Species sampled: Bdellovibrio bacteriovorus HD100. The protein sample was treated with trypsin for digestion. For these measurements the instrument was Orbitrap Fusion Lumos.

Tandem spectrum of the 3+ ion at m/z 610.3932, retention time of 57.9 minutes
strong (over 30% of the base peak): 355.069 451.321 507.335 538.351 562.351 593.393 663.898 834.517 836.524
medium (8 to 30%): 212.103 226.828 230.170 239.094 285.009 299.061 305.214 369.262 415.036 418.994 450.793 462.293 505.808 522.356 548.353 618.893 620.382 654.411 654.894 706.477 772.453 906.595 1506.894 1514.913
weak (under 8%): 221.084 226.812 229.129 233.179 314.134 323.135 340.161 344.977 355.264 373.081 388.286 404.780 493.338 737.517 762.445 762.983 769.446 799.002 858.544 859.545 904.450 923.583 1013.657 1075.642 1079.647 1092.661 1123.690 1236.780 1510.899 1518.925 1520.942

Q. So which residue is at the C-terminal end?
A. Lysine, K.

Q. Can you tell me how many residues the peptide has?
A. Peptide length = 9 residues.

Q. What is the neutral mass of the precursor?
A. With 1.00728 as the proton mass, (m/z − 1.00728) × 3 = 1828.158 Da.

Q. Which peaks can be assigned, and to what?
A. 451.321 is y1 +K(+304.21), 522.356 is y2 +A, 593.393 is y3 +A, 706.477 is y4 +I, 906.595 is y6 +SL, 1092.661 is y8 +AD, 737.517 is b1 +(+304.21)-K(+304.21), 369.262 is b1²⁺, 404.780 is b2²⁺ +A, 923.583 is b3 +D, 462.293 is b3²⁺, 505.808 is b4²⁺ +S, 1123.690 is b5 +L, 562.351 is b5²⁺, 1236.780 is b6 +I, 618.893 is b6²⁺, 654.411 is b7²⁺ +A, 305.214 is cleaved tag

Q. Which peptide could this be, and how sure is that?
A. (+304.21)-K(+304.21)ADSLIAAK(+304.21) (99%)

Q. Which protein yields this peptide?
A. Carbamoyl phosphate synthase small chain (carA, Q6MPJ7), residues 137 to 145.

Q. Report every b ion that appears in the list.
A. b1, b2, b3, b4, b5, b6 and b7.

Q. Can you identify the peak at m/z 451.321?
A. You are looking at y1 at m/z 451.321, which corresponds to the last residue (K), charge 1+.